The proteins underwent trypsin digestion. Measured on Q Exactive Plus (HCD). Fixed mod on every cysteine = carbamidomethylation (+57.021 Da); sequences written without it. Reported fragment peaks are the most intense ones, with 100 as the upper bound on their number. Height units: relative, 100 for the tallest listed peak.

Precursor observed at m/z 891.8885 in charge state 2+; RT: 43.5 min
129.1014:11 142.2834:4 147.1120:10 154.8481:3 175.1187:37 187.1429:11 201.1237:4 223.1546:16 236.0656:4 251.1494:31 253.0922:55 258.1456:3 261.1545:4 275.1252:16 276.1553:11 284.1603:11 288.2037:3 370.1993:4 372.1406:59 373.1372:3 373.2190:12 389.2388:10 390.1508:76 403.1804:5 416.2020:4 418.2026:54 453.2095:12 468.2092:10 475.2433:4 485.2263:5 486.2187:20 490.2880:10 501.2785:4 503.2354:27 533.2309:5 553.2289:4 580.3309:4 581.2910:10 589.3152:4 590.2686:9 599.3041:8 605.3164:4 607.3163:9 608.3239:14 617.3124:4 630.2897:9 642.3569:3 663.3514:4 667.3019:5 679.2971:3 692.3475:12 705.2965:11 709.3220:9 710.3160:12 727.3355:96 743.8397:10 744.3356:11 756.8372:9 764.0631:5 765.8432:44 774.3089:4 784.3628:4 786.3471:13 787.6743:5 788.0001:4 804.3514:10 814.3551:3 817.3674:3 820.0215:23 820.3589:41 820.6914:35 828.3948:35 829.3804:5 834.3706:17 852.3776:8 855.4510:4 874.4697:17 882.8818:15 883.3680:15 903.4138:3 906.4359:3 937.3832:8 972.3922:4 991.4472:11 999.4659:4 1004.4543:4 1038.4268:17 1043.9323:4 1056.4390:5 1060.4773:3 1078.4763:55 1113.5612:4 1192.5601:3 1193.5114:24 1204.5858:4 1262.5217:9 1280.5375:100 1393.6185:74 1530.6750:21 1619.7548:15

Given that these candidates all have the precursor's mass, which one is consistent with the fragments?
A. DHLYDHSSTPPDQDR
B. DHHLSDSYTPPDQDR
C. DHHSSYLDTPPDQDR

Option B: DHHLSDSYTPPDQDR. Matches among the b and y ions: 11 for A, 20 for B and 13 for C.

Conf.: 0.99
Interpreted peaks: y(1) +R 175.12, y(3) +QD 418.20, y(4) +D 533.23, y(5) +P 630.29, y(6) +P 727.34, y(7) +T 828.39, y(8) +Y 991.45, y(9) +S 1078.48, y(10) +D 1193.51, y(11) +S 1280.54, y(12) +L 1393.62, y(13) +H 1530.68, y(13)++ 765.84, y(14)++ +H 834.37, b(2) +DH 253.09, b(3) +H 390.15, b(4) +L 503.24, b(5) +S 590.27, b(6) +D 705.30, b(9) +SYT 1056.44, y(6)-H2O 709.32, y(6)-NH3 710.32, y(9)-H2O 1060.48, y(11)-H2O 1262.52, y(13)-H2O++ 756.84, b(3)-H2O 372.14, b(4)-H2O 485.23, b(7)-H2O 774.31, b(8)-H2O 937.38, b(9)-H2O 1038.43, a(4) 475.24, parent-H2O++ 882.88, parent-NH3++ 883.37, LS internal 201.12, HL-CO internal 223.15, HL internal 251.15, HH internal 275.13, LSDS internal 403.18, HLSD internal 453.21